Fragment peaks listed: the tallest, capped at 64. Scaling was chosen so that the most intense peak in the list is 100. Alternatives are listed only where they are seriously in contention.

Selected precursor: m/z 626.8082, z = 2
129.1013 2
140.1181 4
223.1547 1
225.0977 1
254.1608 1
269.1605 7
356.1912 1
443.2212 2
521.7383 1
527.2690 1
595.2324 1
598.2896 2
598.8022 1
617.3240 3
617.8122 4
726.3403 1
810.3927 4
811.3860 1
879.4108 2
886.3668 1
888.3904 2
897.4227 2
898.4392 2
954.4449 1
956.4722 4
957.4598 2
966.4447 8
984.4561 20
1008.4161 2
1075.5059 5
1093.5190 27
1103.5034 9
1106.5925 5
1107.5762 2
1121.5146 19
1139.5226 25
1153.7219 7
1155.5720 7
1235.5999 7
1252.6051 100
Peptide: GLPRCPGESSHI
Match confidence: 0.99
Formula: C52H85N17O17S
Calculated monoisotopic mass: 1251.6030 Da
Cleavages seen: 6 of 11
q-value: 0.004
From protein: Palmitoyl-protein thioesterase 1 (PPT1, P50897)
Protein's organism: Homo sapiens
Measured neutral mass: 1251.602 Da
Peak identities:
  269.1605 y2
  356.1912 y3
  443.2212 y4
  527.2690 b5
  598.2896 y11++
  726.3403 y7
  810.3927 b8
  879.4108 b9-H2O
  897.4227 b9
  966.4447 b10-H2O
  984.4561 b10
  1093.5190 a11
  1103.5034 b11-H2O
  1121.5146 b11
  1252.6051 p

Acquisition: Sample species: Homo sapiens. Peptides analyzed as is, no protease digest. Acquisition instrument: Q Exactive.